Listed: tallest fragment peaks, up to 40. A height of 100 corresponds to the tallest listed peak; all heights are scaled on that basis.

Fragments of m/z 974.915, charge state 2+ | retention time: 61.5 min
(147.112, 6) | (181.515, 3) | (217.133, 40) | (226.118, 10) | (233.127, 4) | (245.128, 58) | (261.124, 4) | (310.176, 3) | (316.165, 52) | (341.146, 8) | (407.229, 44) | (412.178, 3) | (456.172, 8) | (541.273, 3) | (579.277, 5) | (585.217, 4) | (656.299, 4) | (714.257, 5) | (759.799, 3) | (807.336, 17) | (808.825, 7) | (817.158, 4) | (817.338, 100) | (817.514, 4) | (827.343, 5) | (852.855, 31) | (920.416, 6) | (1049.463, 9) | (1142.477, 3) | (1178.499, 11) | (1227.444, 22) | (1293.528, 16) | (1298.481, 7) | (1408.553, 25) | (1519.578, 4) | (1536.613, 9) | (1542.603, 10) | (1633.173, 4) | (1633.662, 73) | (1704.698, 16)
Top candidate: PFAPQDDEEIC[+125.0477]GDPYK - 0.99
Calculated mass: 1947.8197 Da | Share of listed intensity explained: 92% | Cleavages seen: 13 of 15 | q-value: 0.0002 | Neutral mass: 1947.815 Da | Order not shown by the fragments: P1-F2, G12-D13
What each peak is: {"y1": 147.11, "a2": 217.13, "internal PQ": 226.12, "internal PY-CO": 233.13, "b2": 245.13, "internal PY": 261.12, "y2": 310.18, "b3": 316.17, "internal PQD": 341.15, "y3": 407.23, "internal PQDD": 456.17, "b5": 541.27, "y5": 579.28, "internal PQDDE": 585.22, "b6": 656.30, "internal PQDDEE": 714.26, "y12-H2O(2+)": 759.80, "y6": 807.34, "y13-NH3(2+)": 808.83, "y13(2+)": 817.34, "y14(2+)": 852.86, "y7": 920.42, "y8": 1049.46, "y9": 1178.50, "y10": 1293.53, "y11": 1408.55, "y12-NH3": 1519.58, "y12": 1536.61, "b13": 1542.60, "y13": 1633.66, "y14": 1704.70}

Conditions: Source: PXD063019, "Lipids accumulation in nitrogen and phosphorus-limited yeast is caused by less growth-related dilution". The study covers Yarrowia lipolytica and Rhodotorula toruloides. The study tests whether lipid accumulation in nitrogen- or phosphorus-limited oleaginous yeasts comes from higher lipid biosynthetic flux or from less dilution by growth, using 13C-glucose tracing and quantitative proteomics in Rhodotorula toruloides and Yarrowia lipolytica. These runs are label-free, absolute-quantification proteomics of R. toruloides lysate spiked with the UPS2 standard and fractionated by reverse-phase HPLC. The sample: strain: IFO0880; material: cells; method: label-free data-dependent acquisition, Orbitrap Fusion Lumos. Proteolysis: trypsin. Dissociation method: HCD.